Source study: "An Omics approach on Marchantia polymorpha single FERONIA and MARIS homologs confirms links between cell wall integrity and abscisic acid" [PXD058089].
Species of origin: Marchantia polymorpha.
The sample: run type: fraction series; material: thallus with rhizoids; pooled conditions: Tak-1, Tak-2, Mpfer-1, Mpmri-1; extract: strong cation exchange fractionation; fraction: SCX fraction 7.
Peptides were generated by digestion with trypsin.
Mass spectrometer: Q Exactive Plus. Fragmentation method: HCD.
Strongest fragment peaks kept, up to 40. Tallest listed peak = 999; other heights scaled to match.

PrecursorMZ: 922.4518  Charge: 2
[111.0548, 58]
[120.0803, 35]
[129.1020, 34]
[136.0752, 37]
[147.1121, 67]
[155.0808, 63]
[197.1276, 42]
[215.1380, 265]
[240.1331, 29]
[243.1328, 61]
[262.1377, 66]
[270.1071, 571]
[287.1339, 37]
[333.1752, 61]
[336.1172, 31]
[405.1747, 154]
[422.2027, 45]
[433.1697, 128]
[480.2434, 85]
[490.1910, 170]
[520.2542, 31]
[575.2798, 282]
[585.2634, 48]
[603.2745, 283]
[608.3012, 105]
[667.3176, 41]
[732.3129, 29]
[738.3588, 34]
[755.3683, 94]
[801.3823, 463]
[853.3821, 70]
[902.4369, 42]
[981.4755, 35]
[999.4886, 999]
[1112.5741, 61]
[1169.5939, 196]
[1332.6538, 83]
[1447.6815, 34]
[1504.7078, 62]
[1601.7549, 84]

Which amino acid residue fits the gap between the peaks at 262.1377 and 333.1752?
Gap of 71.0375 observed, consistent with residue mass 71.0371 for alanine (A).

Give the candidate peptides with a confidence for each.
EIPGDYGLPFFGAFADK
Confidence: 0.99

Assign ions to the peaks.
  120.0803 immonium F
  129.1020 y1-H2O
  136.0752 immonium Y
  147.1121 y1
  155.0808 int. PG
  215.1380 a2
  243.1328 b2
  262.1377 y2
  270.1071 int. PGD
  333.1752 y3
  336.1172 int. GDY
  405.1747 int. AFAD
  433.1697 int. PGDY
  480.2434 y4
  490.1910 int. PGDYG
  520.2542 int. PFFGA
  603.2745 int. PGDYGL
  608.3012 y6
  667.3176 int. PFFGAF
  732.3129 b7
  755.3683 y7
  801.3823 y15²⁺
  902.4369 y8
  981.4755 y9-H2O
  999.4886 y9
  1112.5741 y10
  1169.5939 y11
  1332.6538 y12
  1447.6815 y13
  1504.7078 y14
  1601.7549 y15

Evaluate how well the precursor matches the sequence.
Expected m/z 922.4487; deviation +3.4 ppm.